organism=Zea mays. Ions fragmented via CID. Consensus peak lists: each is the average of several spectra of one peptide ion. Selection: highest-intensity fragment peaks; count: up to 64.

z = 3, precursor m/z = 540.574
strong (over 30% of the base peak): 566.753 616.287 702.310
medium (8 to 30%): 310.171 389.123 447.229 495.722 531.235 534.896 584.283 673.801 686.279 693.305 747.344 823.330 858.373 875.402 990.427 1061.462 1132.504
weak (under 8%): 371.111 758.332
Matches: {"DTGDVAADQYHHYK": "firm"}
Calculated monoisotopic mass: 1618.7012 Da
Share of listed intensity explained: 94%
Identified fragments: 702.310 (y12++), 566.753 (y9++), 616.287 (y10++), 531.235 (y8++), 673.801 (y11++), 990.427 (y7), 1061.462 (y8), 1132.504 (y9), 875.402 (y6), 584.283 (y4), 747.344 (y5), 389.123 (b4), 495.722 (y7++), 858.373 (y6-NH3), 447.229 (y3), 693.305 (y12-H2O++), 534.896 (parent-NH3+++), 310.171 (y2), 371.111 (b4-H2O)